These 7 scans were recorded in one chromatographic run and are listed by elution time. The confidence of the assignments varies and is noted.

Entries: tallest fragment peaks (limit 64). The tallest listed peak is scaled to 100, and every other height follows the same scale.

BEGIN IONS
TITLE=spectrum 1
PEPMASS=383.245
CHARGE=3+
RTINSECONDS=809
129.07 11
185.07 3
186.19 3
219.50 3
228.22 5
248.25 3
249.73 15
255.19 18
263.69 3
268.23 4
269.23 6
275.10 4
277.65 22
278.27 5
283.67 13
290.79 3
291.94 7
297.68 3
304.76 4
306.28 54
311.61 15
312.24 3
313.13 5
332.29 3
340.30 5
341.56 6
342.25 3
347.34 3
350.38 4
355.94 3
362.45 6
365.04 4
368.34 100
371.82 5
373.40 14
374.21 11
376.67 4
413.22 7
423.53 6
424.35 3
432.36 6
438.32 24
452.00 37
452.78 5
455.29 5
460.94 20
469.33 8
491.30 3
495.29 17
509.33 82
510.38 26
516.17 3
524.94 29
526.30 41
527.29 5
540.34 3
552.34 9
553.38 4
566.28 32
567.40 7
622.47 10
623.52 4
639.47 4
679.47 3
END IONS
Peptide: [+57.0215]-VKQLLAYKK [40%]; VK[+57.0215]QLLAYKK [30%]; anything else [30%]
The doubt is over which residue is modified.
Neutral mass: 1146.713 Da
Ions assigned under the best match: {"y6^2": 368.34, "y4": 509.33, "b4": 526.30, "y4+i": 510.38, "y3": 438.32, "a1 or y1-H2O": 129.07, "y5": 622.47, "b3": 413.22, "y7^2": 432.36, "b4+i": 527.29, "y5+i": 623.52, "b5": 639.47, "b2-NH3": 268.23, "b4^2": 263.69}

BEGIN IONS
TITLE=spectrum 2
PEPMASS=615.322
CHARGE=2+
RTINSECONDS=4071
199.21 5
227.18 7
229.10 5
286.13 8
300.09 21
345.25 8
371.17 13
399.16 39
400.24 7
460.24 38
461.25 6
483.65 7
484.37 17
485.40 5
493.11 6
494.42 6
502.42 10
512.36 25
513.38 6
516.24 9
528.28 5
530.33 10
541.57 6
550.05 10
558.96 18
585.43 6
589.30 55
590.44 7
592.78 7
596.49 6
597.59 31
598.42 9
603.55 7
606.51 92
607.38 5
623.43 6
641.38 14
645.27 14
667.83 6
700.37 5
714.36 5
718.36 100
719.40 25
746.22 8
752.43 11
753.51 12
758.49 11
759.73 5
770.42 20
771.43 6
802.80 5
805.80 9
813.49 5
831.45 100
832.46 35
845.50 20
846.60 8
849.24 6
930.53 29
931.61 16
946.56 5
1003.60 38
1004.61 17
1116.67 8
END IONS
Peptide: LGEVIEEN[+0.9840]GLR [98%]
Share of listed intensity explained: 70% | Taxon: Staphylococcus aureus | Neutral mass: 1228.629 Da | Order not fixed by the main ion series: G9-R11
Ions assigned: {"y6": 718.36, "y7": 831.45, "prec-H2O^2": 606.51, "y5": 589.30, "b4": 399.16, "y4": 460.24, "y7+i": 832.46, "y8": 930.53, "b5": 512.36, "y6+i": 719.40, "b3": 300.09, "b7": 770.42, "y10^2": 558.96, "a5": 484.37, "y8+i": 931.61, "b6": 641.38, "a4": 371.17, "b7-H2O": 752.43, "y9^2": 530.33, "y5-H2O^2": 286.13, "y10": 1116.67, "y3": 345.25, "y5+i": 590.44, "b4+i": 400.24, "b5+i": 513.38, "b7+i": 771.43, "y4+i": 461.25, "b5-H2O": 494.42, "b6-H2O": 623.43, "y6-H2O": 700.37, "y7-H2O": 813.49}

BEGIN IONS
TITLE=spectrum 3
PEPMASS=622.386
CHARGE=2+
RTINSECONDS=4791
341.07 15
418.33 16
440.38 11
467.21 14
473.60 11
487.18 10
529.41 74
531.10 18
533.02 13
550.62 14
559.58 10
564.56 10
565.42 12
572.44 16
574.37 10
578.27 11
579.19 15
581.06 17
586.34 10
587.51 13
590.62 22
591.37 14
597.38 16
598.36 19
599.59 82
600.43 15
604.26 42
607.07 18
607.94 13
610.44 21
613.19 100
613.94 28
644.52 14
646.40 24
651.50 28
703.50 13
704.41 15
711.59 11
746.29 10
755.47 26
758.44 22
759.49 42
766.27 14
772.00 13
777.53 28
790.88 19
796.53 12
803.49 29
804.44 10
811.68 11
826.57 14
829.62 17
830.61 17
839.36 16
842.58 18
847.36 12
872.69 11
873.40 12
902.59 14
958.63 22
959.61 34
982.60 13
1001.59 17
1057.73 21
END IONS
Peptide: SVVEK[+57.0215]LITLGK [75%]; anything else [25%]
Neutral mass: 1242.757 Da
Ions assigned: {"prec-H2O^2": 613.19, "y9^2": 529.41, "y8": 958.63, "y9": 1057.73, "y7": 829.62, "y4": 418.33, "b7": 826.57, "y6": 644.52}

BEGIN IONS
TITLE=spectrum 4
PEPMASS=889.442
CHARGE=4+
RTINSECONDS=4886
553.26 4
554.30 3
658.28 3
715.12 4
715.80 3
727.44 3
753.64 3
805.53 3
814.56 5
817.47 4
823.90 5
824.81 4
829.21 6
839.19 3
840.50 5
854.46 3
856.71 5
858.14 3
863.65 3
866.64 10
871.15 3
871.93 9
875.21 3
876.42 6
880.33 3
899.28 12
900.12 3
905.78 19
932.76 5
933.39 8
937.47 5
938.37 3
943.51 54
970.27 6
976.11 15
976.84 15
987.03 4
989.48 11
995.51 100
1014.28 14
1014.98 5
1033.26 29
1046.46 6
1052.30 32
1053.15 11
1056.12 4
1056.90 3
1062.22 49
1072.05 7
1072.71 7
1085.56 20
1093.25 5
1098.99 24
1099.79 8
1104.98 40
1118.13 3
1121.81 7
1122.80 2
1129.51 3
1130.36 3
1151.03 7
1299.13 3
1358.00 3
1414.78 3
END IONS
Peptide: NQQSLGVITQNIDGLHSDAGSQHVDELHGTLNR selected as M+1 [80%]; NQQSLGVITQN[+0.9840]IDGLHSDAGSQHVDELHGTLNR [5%]; anything else [15%]
The 1 Da shift has two readings: isotope or deamidation.
Taxon: Staphylococcus aureus | Neutral mass: 3553.739 Da (M+1 peak)
Ions assigned under the best match: {"y28^3": 995.51, "y26^3": 943.51, "y30^3": 1062.22, "y31^3": 1104.98, "y29^3": 1033.26, "y25^3": 905.78, "y27^3": 976.11, "y24^3": 871.93, "y20^2": 1072.05, "b8": 840.50, "y18^2": 987.03, "b5-H2O": 553.26, "y21^2": 1129.51, "b7": 727.44}

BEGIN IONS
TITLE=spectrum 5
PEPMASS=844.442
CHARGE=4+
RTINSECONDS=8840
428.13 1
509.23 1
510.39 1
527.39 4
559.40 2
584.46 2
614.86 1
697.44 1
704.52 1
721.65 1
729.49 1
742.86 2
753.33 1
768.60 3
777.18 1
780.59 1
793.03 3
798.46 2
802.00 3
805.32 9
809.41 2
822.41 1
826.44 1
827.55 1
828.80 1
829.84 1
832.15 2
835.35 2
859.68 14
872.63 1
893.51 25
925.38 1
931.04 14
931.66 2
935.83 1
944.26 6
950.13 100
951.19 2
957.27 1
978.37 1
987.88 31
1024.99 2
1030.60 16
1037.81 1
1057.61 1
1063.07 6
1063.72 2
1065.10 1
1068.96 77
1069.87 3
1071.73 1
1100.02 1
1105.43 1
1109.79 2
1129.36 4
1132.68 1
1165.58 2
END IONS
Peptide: AVDQLGLTYRPQQLYLAETILDQLMHSEK selected as M+1 [75%]; AVDQLGLTYRPQ[+0.9840]QLYLAETILDQLMHSEK [5%]; AVDQLGLTYRPQQ[+0.9840]LYLAETILDQLMHSEK [5%]
Taxon: Staphylococcus aureus | Neutral mass: 3373.739 Da (M+1 peak)
Ions assigned under the best match: {"y24^3": 950.13, "y27^3": 1068.96, "y25^3": 987.88, "y22^3": 893.51, "b18^2 or y26^3": 1030.60, "y21^3": 859.68, "y20^3": 805.32, "b5": 527.39}

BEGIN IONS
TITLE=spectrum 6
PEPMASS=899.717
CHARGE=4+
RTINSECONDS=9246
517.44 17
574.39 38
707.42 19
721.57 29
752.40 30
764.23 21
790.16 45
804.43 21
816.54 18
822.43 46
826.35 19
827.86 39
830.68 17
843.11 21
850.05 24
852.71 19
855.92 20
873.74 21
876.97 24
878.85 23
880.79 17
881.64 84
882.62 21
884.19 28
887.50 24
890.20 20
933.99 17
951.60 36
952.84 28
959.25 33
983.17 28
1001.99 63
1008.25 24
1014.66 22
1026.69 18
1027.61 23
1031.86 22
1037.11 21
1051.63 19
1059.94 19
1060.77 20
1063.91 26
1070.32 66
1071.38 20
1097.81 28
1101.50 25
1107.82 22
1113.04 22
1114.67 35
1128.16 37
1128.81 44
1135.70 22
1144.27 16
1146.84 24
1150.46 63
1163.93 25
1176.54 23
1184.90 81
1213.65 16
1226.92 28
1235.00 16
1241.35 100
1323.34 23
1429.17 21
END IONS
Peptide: LQEGKDDSLEGQILSVADKIDLLYETFGEIQK selected as M+1 [85%]; anything else [15%]
Share of listed intensity explained: 29% | Taxon: Staphylococcus aureus | Neutral mass: 3594.839 Da (M+1 peak) | Order not fixed by the main ion series: L1-I13, S15-D21, E29-Q31
Ions assigned: {"b22^2": 1184.90, "b31^3": 1150.46, "y7": 822.43, "b22^3": 790.16, "y22^3 or b23^3": 827.86, "y5": 574.39, "b21^2": 1128.16, "y8": 951.60, "y9": 1114.67, "b26^3": 959.25, "y6": 721.57, "b14^2": 764.23, "b13^2": 707.42, "y4": 517.44}

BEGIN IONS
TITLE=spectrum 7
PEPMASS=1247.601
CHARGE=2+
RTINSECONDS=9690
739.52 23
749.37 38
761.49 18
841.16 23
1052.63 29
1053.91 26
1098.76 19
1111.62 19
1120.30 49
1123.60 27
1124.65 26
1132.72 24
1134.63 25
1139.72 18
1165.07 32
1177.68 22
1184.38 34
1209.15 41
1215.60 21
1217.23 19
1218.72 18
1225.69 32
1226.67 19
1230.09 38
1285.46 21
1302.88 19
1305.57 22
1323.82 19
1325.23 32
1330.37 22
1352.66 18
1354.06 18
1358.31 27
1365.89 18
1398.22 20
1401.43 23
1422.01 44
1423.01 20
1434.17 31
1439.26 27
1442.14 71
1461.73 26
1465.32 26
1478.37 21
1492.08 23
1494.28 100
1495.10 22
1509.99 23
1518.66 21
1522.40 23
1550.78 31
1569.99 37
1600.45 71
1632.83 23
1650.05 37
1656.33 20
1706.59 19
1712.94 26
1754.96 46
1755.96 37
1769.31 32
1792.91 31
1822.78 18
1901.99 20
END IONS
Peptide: GGNYVTFGEFGLQATTTSWITSR selected as M+1 [40%]; GGNYVTFGEFGLQ[+0.9840]ATTTSWITSR [10%]; anything else [50%]
The 1 Da shift has two readings: isotope or deamidation.
Neutral mass: 2493.187 Da (M+1 peak)
Ions assigned under the best match: {"y16": 1754.96, "y13": 1422.01, "y6": 749.37, "y16+i": 1755.96, "y9": 1052.63, "y10": 1123.60, "b7": 739.52, "y13+i": 1423.01, "y17": 1901.99, "b11-H2O": 1111.62, "y22^2": 1218.72, "b13-H2O": 1352.66}

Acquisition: The sample analysed here came from Staphylococcus aureus subsp. aureus str. Newman. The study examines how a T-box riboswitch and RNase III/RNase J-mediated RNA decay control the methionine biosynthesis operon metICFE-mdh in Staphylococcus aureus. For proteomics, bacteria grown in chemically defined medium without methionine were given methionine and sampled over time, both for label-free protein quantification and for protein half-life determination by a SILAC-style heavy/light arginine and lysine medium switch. Proteolysis was carried out with trypsin. These are CID spectra. Fragment tolerance: 0.5 m/z.